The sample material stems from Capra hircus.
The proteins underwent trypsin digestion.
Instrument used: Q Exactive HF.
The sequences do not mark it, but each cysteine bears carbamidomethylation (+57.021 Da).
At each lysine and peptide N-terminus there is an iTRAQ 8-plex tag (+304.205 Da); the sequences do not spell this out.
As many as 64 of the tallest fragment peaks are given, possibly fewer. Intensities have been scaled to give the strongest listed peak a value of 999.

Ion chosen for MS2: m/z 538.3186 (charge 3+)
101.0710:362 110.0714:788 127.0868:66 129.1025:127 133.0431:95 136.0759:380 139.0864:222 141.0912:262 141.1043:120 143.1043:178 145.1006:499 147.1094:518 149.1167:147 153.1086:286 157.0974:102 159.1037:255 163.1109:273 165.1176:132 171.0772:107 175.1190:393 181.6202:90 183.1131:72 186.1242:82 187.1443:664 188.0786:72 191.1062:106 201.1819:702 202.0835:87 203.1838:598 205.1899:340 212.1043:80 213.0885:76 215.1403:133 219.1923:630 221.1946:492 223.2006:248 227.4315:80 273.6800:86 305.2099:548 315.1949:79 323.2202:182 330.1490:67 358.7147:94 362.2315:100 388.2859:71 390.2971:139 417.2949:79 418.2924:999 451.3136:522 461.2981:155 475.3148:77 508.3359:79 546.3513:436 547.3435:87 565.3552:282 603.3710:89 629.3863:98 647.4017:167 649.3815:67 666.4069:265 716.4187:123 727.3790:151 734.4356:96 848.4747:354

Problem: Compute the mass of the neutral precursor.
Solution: A neutral mass of 1611.934 Da follows from (m/z − 1.00728) × 3.

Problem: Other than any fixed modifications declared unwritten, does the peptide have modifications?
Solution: No, nothing to report.

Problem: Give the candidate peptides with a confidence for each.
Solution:
1) IQTSNVTNK [firm]

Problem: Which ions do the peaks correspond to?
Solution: 101.0710 [Q immonium]; 305.2099 [cleaved tag]; 390.2971 [a1]; 418.2924 [b1]; 451.3136 [y1]; 546.3513 [b2]; 547.3435 [y2-H2O]; 565.3552 [y2]; 629.3863 [b3-H2O]; 647.4017 [b3]; 649.3815 [y3-NH3]; 666.4069 [y3]; 716.4187 [b4-H2O]; 734.4356 [b4]; 848.4747 [b5]

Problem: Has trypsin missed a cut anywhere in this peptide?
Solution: No.

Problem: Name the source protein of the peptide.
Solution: RRM domain-containing protein (A0A8C2R5X8), residues 5 to 13 (not unique: other genes encoding it, 6).

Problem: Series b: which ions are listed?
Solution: b1, b2, b3, b4 and b5.

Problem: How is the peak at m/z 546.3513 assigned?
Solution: The ion observed at m/z 546.3513 is b2. It represents the first 2 residues (IQ), charge 1+.